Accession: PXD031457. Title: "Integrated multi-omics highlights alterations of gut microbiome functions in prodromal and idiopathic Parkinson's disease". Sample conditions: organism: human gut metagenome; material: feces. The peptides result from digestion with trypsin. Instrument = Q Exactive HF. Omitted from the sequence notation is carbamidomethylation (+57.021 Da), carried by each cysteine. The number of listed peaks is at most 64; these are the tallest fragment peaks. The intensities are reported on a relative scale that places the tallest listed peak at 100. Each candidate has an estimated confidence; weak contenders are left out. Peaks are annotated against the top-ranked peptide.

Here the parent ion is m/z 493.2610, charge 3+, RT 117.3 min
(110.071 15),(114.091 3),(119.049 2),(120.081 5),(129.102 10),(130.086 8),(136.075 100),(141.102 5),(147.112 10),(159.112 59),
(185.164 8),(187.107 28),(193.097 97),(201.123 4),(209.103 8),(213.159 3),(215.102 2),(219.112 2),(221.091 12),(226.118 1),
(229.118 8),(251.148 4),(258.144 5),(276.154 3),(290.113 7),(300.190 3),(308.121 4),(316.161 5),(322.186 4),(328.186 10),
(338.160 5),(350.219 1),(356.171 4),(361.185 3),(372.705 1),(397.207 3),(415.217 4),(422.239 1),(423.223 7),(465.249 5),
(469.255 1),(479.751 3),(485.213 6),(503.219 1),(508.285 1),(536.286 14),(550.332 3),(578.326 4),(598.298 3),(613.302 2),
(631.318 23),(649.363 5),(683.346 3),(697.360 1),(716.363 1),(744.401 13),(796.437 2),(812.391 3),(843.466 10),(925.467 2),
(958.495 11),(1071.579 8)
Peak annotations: 136.075 imm. Y | 193.097 a2 | 159.112 SV-CO internal | 187.107 SV internal | 631.318 y5 | 110.071 imm. H | 744.401 y6 | 221.091 b2 | 958.495 y8 | 147.112 y1 | 129.102 y1-H2O | 843.466 y7 | 328.186 VLD internal | 130.086 y1-NH3 | 1071.579 y9 | 185.164 VL-CO internal | 229.118 LD internal | 209.103 HA internal | 423.223 y3 | 290.113 b3-H2O | 485.213 HAFE internal | 120.081 imm. F | 258.144 y2-H2O | 316.161 y5^2 | 251.148 IH internal | 308.121 b3 | 415.217 SVLD internal | 201.123 LD-CO internal | 322.186 IHA internal | 356.171 HAF internal | 276.154 y2 | 479.751 y8^2 | 213.159 VL internal | 300.190 SVL internal | 215.102 DV internal | 219.112 AF internal | 613.302 y5-H2O | 350.219 VIH internal | 469.255 IHAF internal | 372.705 y6^2 | 422.239 y7^2 | 716.363 b7-H2O
Sequence: GYSVLDVIHAFEK
Certainty: high
Chemical formula: C69H104N16O20
Calculated mass: 1476.7613 Da
Cleavages seen: 10 of 12
Measured neutral mass: 1476.761 Da
Order taken from the database: G1-Y2, H9-A10